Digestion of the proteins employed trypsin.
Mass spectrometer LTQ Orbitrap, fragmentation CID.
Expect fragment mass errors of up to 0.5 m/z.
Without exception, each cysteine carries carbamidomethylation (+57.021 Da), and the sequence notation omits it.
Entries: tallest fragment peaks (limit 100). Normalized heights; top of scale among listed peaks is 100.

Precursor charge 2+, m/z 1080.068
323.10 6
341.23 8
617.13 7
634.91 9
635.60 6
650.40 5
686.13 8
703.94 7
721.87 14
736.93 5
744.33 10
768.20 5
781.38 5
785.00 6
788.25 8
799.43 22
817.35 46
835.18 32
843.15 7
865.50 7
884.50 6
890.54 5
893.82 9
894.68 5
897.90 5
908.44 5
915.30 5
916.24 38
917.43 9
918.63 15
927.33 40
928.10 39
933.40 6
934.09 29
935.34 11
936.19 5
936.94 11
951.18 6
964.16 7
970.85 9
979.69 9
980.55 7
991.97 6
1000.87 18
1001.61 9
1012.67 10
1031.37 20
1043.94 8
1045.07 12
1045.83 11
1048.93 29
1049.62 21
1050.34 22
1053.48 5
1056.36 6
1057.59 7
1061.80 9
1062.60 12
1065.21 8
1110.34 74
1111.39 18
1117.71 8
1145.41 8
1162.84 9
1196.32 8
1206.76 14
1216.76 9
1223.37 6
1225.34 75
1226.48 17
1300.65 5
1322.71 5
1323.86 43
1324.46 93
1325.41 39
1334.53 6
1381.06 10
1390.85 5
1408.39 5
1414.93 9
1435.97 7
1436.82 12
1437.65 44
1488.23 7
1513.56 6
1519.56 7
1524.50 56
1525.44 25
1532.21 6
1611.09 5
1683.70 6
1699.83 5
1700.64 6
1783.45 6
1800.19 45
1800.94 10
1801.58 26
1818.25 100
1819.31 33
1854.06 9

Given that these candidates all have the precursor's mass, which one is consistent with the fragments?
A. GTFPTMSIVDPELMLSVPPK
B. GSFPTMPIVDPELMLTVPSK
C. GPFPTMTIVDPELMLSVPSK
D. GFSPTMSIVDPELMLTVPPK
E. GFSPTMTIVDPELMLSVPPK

Option A. Ion types: b and y; matched: 17 for A, 4 for B, 0 for C, 5 for D and 12 for E.

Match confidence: very high
Annotation:
341.23,y3
884.50,y8
1110.34,y10
1225.34,y11
1324.46,y12
1437.65,y13
1524.50,y14
927.33,y17^2+
1000.87,y18^2+
634.91,b6
721.87,b7
835.18,b8
934.09,b9
1519.56,b14
323.10,y3-18
617.13,b6-18
703.94,b7-18
817.35,b8-18
916.24,b9-18
1031.37,b10-18
917.43,b9-18 iso1
1111.39,y10 iso1
1226.48,y11 iso1
1325.41,y12 iso1
1525.44,y14 iso1